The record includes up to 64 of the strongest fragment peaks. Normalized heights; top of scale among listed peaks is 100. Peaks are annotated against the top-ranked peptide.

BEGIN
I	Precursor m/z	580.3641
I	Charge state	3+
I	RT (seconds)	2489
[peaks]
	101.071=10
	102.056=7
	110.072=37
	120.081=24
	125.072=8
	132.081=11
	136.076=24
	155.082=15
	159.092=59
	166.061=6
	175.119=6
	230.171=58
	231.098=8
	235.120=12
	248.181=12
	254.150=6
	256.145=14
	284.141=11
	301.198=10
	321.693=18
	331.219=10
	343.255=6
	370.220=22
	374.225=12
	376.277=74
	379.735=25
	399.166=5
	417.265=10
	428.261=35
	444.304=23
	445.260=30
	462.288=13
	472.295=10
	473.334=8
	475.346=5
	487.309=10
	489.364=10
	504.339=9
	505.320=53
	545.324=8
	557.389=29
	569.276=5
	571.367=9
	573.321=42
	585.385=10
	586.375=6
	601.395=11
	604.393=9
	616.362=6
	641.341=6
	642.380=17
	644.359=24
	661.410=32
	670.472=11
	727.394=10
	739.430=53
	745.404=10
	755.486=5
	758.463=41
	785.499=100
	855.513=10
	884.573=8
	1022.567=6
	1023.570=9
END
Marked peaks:
102.056 Imm-E
230.171 whole tag
254.150 int. PGV
331.219 b1+
376.277 y1+
379.735 y5++
428.261 y6++
444.304 b2+
487.309 y2-H2O+
505.320 y2+
557.389 b3+
586.375 y3-H2O+
604.393 y3+
661.410 y4+
670.472 b4+
758.463 y5+
785.499 b5+
855.513 y6+
884.573 b6+
What it could be:
1. (+229.16)-TLILDVPPGVEK(+229.16), 0.99
Formula: C75[13C]8H141N15[15N]2O22 | Theoretical neutral mass: 1738.0646 Da | Precursor mass error: +3.4 ppm | Matched intensity: 45% | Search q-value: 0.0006 | Source protein: Receptor-type tyrosine-protein phosphatase C (PTPRC, P08575) | Position in protein: 294-305 | Protein's organism: Homo sapiens | Residues whose order the peaks leave open: none

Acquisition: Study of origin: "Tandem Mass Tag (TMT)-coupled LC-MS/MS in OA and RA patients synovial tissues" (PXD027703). Sample source (organism): Homo sapiens. Sample conditions: run type: fraction series; material: synovial tissue; mixed groups: rheumatoid arthritis pools and osteoarthritis pools; extract: high pH reversed-phase peptide fraction. Protein cleavage by trypsin. The instrument in this experiment was Q Exactive; ions were fragmented by HCD.